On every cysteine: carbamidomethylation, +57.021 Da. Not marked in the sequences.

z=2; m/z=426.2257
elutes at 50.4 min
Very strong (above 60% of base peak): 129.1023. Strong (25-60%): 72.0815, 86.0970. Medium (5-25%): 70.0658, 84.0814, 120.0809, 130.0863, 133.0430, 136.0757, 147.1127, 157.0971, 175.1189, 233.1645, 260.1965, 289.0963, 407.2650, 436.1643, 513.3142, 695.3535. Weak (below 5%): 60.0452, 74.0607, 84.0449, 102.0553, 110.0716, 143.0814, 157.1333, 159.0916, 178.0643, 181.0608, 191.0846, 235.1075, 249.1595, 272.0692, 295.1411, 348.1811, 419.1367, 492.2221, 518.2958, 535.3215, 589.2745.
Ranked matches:
#1 GVCQFLK	99%
Modifications: only the fixed ones
Formula: C38H62N10O10S
Calculated mass: 850.4371 Da
Error: -0.3 ppm
Backbone bonds with an ion: 5 of 6
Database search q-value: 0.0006
From protein: Dolichyl-diphosphooligosaccharide--protein glycosyltransferase subunit 2 (rpn2, A0A8C4FDG4)
Residues: 84-90
Organism: Dicentrarchus labrax
Neutral mass: 850.437 Da
Order taken from the database: G1-V2
Peak labels:
ion	m/z
immonium V	72.08
immonium Q-NH3	84.04
immonium K-NH3	84.08
immonium L/I	86.10
immonium F	120.08
a2	129.10
y1-NH3	130.09
immonium C(cam)	133.04
y1	147.11
b2	157.10
y2	260.20
CQ internal	289.10
y5++	348.18
y3	407.27
CQF internal	436.16
y4-NH3	518.30
y4	535.32
y5	695.35

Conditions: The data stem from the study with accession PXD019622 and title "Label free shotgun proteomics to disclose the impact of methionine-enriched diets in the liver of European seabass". Taxonomy: Dicentrarchus labrax. Enzymatic digestion was performed using trypsin. The instrument in this experiment was Q Exactive.